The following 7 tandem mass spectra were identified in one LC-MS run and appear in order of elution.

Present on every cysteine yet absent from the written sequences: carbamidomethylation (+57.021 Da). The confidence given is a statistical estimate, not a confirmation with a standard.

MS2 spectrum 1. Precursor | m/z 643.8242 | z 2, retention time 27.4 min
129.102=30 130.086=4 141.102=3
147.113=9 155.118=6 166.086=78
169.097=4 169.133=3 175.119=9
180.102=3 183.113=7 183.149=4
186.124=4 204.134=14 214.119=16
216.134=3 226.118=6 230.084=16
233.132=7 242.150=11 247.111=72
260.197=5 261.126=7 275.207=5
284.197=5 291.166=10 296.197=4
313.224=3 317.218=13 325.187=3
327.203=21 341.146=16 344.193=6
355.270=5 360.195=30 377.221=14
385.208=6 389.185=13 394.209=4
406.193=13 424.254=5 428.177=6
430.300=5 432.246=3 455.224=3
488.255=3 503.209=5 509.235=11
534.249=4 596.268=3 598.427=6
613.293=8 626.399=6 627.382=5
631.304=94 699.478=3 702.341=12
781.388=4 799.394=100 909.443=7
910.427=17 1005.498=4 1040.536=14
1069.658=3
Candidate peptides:
1. VM(+15.99)LQPAPQDSGK, near certain, 99%
PTMs: oxidation on M2; Chemical formula: C54H91N15O19S; Bond coverage: 10 of 11; Taxon: Homo sapiens; Order taken from the database: V1-M2
Matched peaks: y8 at 799.394, y6 at 631.304, b2 at 247.111, y1-H2O at 129.102, b3 at 360.195, y9-NH3 at 910.427, PQD internal at 341.146, y2 at 204.134, y10 at 1040.536, M(+15.99)LQ internal at 389.185, y4 at 406.193, y7 at 702.341, PAPQD internal at 509.235, LQ internal at 242.150, y3 at 291.166, y1 at 147.113, y6-H2O at 613.293, y9-H2O at 909.443, M(+15.99)L internal at 261.126, M(+15.99)L-CO internal at 233.132, b2-CH4SO at 183.113, QP internal at 226.118, PQDS internal at 428.177, b4-CH4SO at 424.254, y2-H2O at 186.124, b3-CH4SO at 296.197, PA internal at 169.097, QPAP internal at 394.209, y5 at 534.249, y8-H2O at 781.388, y1-NH3 at 130.086, b4 at 488.255, PAPQDS internal at 596.268, y9-H2O++ at 455.224, PA-CO internal at 141.102

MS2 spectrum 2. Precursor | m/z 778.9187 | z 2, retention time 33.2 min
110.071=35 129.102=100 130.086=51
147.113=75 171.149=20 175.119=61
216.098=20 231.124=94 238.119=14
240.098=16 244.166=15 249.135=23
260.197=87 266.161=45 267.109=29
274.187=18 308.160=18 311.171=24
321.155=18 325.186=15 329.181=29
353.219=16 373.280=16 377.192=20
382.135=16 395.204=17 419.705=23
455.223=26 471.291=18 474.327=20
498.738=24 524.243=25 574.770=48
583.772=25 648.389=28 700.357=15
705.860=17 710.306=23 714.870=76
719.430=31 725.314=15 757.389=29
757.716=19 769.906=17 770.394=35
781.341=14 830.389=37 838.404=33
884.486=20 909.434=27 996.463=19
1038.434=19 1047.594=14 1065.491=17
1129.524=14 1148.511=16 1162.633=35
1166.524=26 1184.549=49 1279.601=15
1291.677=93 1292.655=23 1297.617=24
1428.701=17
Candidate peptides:
1. KHEDTNLASSTIIK, near certain, 99%
PTMs: none; Chemical formula: C66H113N19O24; Bond coverage: 12 of 13; Taxon: Homo sapiens; Order taken from the database: T5-N6
Matched peaks: y1-H2O at 129.102, y12 at 1291.677, y2 at 260.197, y13++ at 714.870, y1 at 147.113, y1-NH3 at 130.086, b11 at 1184.549, b2 at 266.161, imm. H at 110.071, precursor-NH3++ at 770.394, y11 at 1162.633, b7 at 838.404, y7 at 719.430, TNL internal at 329.181, HE internal at 267.109, y6 at 648.389, b8 at 909.434, b11-H2O at 1166.524, b8++ at 455.223, b11-H2O++ at 583.772, b12 at 1297.617, b9++ at 498.738, TNL-H2O internal at 311.171, b7++ at 419.705, b2-NH3 at 249.135, y4 at 474.327, b3-H2O at 377.192, TN internal at 216.098, b9 at 996.463, b3 at 395.204, b10-H2O at 1065.491, precursor-H2O++ at 769.906, b13++ at 705.860, y3 at 373.280, HED internal at 382.135, b6 at 725.314, y10 at 1047.594

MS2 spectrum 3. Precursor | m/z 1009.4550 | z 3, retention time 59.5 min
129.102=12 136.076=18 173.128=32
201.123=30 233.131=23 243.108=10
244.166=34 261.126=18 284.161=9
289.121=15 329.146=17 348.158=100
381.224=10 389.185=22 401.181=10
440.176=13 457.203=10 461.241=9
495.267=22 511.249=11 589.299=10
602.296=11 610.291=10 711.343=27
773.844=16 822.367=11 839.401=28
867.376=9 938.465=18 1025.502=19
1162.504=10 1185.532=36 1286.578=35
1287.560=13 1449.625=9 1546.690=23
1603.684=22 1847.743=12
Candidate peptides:
1. SIM(+15.99)IQNVDVYDEGPYTCSVQTDNHPK, near certain, 99%
PTMs: oxidation on M3; Chemical formula: C128H196N34O47S2; Bond coverage: 17 of 25; Taxon: Homo sapiens; Order taken from the database: S1-I2, V7-G13, P25-K26
Matched peaks: b3 at 348.158, y10 at 1185.532, y11 at 1286.578, y2 at 244.166, a2 at 173.128, b2 at 201.123, y7 at 839.401, y6 at 711.343, y13 at 1546.690, IM(+15.99)-CO internal at 233.131, y4 at 495.267, M(+15.99)IQ internal at 389.185, y9 at 1025.502, IM(+15.99) internal at 261.126, y8 at 938.465, imm. Y at 136.076, NVD internal at 329.146, y13++ at 773.844, y1-H2O at 129.102, y7-NH3 at 822.367, y20++ at 1162.504, y3 at 381.224, y5 at 610.291, QNVD internal at 457.203, QN internal at 243.108, b5 at 589.299, y12 at 1449.625, b4 at 461.241, b3-CH4SO at 284.161

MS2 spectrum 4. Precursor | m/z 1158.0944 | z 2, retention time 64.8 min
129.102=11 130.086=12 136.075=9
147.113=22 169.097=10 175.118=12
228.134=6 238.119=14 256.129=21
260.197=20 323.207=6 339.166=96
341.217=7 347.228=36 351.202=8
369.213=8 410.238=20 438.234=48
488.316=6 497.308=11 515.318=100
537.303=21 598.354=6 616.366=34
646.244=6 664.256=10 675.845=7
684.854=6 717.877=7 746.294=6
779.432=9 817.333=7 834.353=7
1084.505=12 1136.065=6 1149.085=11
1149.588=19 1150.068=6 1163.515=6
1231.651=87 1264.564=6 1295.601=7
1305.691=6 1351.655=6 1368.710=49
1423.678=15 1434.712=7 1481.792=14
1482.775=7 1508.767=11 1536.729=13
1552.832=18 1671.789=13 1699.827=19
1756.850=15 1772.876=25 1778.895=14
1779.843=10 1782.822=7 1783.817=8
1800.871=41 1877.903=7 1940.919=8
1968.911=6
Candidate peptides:
1. (-17.03)-QVQVVTQDEREQLYTPASLK, near certain, 99%
PTMs: cyclisation to pyroglutamate on the N-terminus; Chemical formula: C101H163N27O35; Bond coverage: 11 of 19; Taxon: Homo sapiens; Order taken from the database: Q1-Q3, T6-D8, E9-Q12, P16-A17
Matched peaks: y5 at 515.318, b3 at 339.166, b4 at 438.234, b15 at 1800.871, y3 at 347.228, y6 at 616.366, a15 at 1772.876, y1 at 147.113, PAS internal at 256.129, b5 at 537.303, y2 at 260.197, a4 at 410.238, precursor-NH3++ at 1149.588, b14 at 1699.827, b12 at 1423.678, y15 at 1778.895, PAS-H2O internal at 238.119, y1-NH3 at 130.086, precursor-H2O++ at 1149.085, y1-H2O at 129.102, y5-H2O at 497.308, PA internal at 169.097, y7 at 779.432, imm. Y at 136.075, PASL internal at 369.213, y12++ at 717.877, VQ internal at 228.134, y6-H2O at 598.354

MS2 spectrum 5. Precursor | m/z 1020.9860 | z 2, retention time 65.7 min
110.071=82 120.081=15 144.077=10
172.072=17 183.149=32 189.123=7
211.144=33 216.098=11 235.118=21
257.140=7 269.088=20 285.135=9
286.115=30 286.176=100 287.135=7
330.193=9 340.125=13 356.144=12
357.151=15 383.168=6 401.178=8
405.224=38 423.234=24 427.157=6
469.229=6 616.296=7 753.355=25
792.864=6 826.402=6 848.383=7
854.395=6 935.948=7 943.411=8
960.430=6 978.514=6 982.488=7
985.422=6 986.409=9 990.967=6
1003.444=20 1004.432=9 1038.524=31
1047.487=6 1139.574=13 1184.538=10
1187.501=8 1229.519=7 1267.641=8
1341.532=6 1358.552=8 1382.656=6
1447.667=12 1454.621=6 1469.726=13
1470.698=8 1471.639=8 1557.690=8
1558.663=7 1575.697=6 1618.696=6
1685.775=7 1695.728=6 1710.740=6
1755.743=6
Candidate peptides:
1. (+43.01)-QGGASQSDKTPEELFHPLG, near certain, 99%
PTMs: carbamylation on the N-terminus; Chemical formula: C87H133N25O32; Bond coverage: 9 of 18; Taxon: Homo sapiens; Order taken from the database: S5-Q6, S7-K9, P11-F15, L18-G19
Matched peaks: y3 at 286.176, imm. H at 110.071, y4-H2O at 405.224, PL internal at 211.144, PL-CO internal at 183.149, y9 at 1038.524, b3 at 286.115, PEELFH internal at 753.355, y4 at 423.234, HP internal at 235.118, b3-NH3 at 269.088, b10 at 1003.444, b1 at 172.072, b4 at 357.151, imm. F at 120.081, y10 at 1139.574, b4-NH3 at 340.125, y13 at 1469.726, PEE internal at 356.144, SQ internal at 216.098, a1 at 144.077, b10-NH3 at 986.409, FH internal at 285.135, y2 at 189.123, ASQ internal at 287.135, FH-CO internal at 257.140, PEELF internal at 616.296, PEEL internal at 469.229, b5-NH3 at 427.157

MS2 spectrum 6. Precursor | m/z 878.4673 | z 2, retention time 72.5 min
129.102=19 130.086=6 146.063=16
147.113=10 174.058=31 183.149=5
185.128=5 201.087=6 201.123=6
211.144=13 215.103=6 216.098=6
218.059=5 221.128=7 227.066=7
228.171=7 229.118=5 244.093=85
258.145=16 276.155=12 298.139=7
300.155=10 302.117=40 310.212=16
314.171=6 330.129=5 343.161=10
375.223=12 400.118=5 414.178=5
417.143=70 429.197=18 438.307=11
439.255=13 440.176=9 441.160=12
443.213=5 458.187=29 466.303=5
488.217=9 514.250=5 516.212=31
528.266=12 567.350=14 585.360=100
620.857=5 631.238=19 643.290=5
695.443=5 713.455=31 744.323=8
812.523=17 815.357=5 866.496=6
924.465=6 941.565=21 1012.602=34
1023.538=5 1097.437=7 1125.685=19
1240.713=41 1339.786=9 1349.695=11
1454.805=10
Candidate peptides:
1. (+42.01)-MQDVDLAEVKPLVEK, near certain, 99%
PTMs: acetylation on the N-terminus; Chemical formula: C77H130N18O26S; Bond coverage: 13 of 14; Taxon: Homo sapiens; Order taken from the database: P11-L12
Matched peaks: y5 at 585.360, QD internal at 244.093, b3 at 417.143, y11 at 1240.713, b2 at 302.117, y9 at 1012.602, b1 at 174.058, b4 at 516.212, y6 at 713.455, QDVD internal at 458.187, y8 at 941.565, y10 at 1125.685, y1-H2O at 129.102, b5 at 631.238, DLAE internal at 429.197, y7 at 812.523, a1 at 146.063, PLV internal at 310.212, y2-H2O at 258.145, y5-H2O at 567.350, PLVE internal at 439.255, PL internal at 211.144, y3 at 375.223, y2 at 276.155, VKPL internal at 438.307, y13 at 1454.805, QDV internal at 343.161, y1 at 147.113, DLA internal at 300.155, a4 at 488.217, y12 at 1339.786, b6 at 744.323, VK internal at 228.171, y1-NH3 at 130.086, DV internal at 215.103, DL-CO internal at 201.123, QD-CO internal at 216.098, AE internal at 201.087, LAE internal at 314.171, DVD internal at 330.129, b3-NH3 at 400.118, y6-H2O at 695.443, b7 at 815.357, PL-CO internal at 183.149, DL internal at 229.118, DVDL internal at 443.213, y11++ at 620.857, LA internal at 185.128

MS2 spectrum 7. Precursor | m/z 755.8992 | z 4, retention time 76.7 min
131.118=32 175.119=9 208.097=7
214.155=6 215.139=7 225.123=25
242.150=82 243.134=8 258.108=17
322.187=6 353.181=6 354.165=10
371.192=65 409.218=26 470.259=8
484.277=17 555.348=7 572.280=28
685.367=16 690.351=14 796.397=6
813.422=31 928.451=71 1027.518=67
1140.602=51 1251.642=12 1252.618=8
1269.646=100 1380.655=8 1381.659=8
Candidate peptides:
1. ADEEEEVKPILQKLQELVDQLYSFR selected as M+1, very likely, 90%
PTMs: none; Chemical formula: C135H215N33O45; Bond coverage: 10 of 24; Taxon: Homo sapiens; Order taken from the database: A1-Q15
Matched peaks: y10 at 1269.646, LQ internal at 242.150, y7 at 928.451, y8 at 1027.518, LQE internal at 371.192, y9 at 1140.602, y6 at 813.422, y4 at 572.280, y3 at 409.218, EL-H2O internal at 225.123, QE internal at 258.108, LQEL internal at 484.277, y5 at 685.367, y11-H2O++ at 690.351, y10-H2O at 1251.642, y1 at 175.119, EL internal at 243.134, QELV internal at 470.259, y10-NH3 at 1252.618, EL-CO internal at 215.139, y2 at 322.187, LQE-H2O internal at 353.181, LQ-CO internal at 214.155, y6-NH3 at 796.397

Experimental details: Sample origin: Homo sapiens. Recorded for this sample: clinical group: histologically normal; time: adult; material: retina; extract: basic reversed-phase peptide fractionation; method: basic reversed-phase fractionation, LTQ Orbitrap Elite; fraction: 06. The data were collected using HCD fragmentation.